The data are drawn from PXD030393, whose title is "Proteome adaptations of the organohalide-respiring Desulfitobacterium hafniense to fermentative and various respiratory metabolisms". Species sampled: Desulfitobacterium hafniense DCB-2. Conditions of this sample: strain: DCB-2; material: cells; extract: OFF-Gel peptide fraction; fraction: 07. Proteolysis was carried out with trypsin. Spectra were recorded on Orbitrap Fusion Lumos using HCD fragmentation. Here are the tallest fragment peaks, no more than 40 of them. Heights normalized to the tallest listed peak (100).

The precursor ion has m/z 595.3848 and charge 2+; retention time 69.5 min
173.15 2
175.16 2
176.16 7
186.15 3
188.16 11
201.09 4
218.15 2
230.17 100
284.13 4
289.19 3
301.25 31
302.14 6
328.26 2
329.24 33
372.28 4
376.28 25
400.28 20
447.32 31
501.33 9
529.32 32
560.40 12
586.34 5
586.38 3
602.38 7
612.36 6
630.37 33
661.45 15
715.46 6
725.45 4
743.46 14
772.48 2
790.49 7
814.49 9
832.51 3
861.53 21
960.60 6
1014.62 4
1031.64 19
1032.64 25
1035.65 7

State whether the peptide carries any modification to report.
Yes. On the peptide: a TMT 6/10/11-plex tag on the N-terminus and a TMT 6/10/11-plex tag on K7.

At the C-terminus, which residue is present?
K (lysine).

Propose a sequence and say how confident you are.
(tmt)-VAETIAK(tmt) - 99%

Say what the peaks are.
376.28 -> y1, 447.32 -> y2, 560.40 -> y3, 661.45 -> y4, 790.49 -> y5, 861.53 -> y6, 329.24 -> b1, 400.28 -> b2, 529.32 -> b3, 630.37 -> b4, 743.46 -> b5, 814.49 -> b6, 772.48 -> y5-H2O, 612.36 -> b4-H2O, 725.45 -> b5-H2O, 301.25 -> a1, 372.28 -> a2, 501.33 -> a3, 602.38 -> a4, 715.46 -> a5, 586.38 -> precursor-H2O²⁺, 201.09 -> internal AE, 284.13 -> internal AET-H2O, 302.14 -> internal AET, 230.17 -> tag ion

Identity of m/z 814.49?
The signal at m/z 814.49 corresponds to b6, namely the first 6 residues (VAETIA), charge 1+.

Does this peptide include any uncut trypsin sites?
Missed cleavages: none.

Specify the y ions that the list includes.
y1, y2, y3, y4, y5 and y6.

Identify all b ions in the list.
b1, b2, b3, b4, b5 and b6.